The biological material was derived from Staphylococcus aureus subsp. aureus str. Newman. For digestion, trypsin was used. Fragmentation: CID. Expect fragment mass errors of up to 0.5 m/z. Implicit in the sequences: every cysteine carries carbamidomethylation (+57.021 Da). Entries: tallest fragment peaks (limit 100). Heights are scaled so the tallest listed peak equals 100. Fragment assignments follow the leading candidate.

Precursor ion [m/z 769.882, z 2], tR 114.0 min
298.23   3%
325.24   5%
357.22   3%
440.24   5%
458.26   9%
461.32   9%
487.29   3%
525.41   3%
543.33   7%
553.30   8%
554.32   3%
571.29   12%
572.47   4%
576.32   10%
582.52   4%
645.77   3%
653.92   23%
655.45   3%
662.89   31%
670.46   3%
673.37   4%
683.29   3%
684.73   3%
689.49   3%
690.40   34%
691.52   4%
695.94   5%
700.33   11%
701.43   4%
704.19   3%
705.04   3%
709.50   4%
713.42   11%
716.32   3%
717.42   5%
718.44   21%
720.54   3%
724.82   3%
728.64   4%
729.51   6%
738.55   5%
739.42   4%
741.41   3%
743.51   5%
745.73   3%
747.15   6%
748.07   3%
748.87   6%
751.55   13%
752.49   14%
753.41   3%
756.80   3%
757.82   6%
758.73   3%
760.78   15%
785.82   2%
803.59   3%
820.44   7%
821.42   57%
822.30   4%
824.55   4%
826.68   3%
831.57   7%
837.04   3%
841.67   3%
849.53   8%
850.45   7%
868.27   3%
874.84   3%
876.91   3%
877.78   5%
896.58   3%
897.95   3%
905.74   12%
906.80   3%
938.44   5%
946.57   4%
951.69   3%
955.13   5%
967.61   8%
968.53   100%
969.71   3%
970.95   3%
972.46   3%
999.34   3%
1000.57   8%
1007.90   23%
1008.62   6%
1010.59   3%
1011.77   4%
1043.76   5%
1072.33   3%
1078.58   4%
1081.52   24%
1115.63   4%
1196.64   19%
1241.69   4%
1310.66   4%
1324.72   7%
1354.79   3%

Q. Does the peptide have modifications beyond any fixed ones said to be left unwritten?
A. Yes, this peptide carries a heavy SILAC label on R12.

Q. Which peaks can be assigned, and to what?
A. [(298.23, "y2 +LR[Label:13C(6)15N(4)]"), (461.32, "y3 +Y"), (576.32, "y4 +D"), (690.40, "y5 +N"), (821.42, "y6 +M"), (968.53, "y7 +F"), (1081.52, "y8 +L"), (1196.64, "y9 +D"), (1324.72, "y10 +Q"), (662.89, "y10^2"), (713.42, "y11^2 +T"), (458.26, "b4"), (571.29, "b5 +L"), (718.44, "b6 +F"), (849.53, "b7 +M"), (1078.58, "b9 +ND"), (1241.69, "b10 +Y"), (1354.79, "b11 +L"), (673.37, "y5-NH3"), (653.92, "y10-H2O^2"), (325.24, "b3-H2O"), (440.24, "b4-H2O"), (553.30, "b5-H2O"), (700.33, "b6-H2O"), (946.57, "b8-NH3"), (543.33, "a5"), (760.78, "precursor-H2O^2"), (572.47, "b5 iso1"), (691.52, "y5 iso1"), (822.30, "y6 iso1"), (969.71, "y7 iso1")]

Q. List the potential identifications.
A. LTQDLFMNDYLR[Label:13C(6)15N(4)] (confident)

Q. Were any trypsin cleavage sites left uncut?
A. Zero.

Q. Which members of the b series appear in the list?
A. b4, b5, b6, b7, b9, b10 and b11.

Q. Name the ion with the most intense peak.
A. Identity of m/z 968.53: y7 - the last 7 residues (FMNDYLR), charge 1+.

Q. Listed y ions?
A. y2, y3, y4, y5, y6, y7, y8, y9, y10 and y11.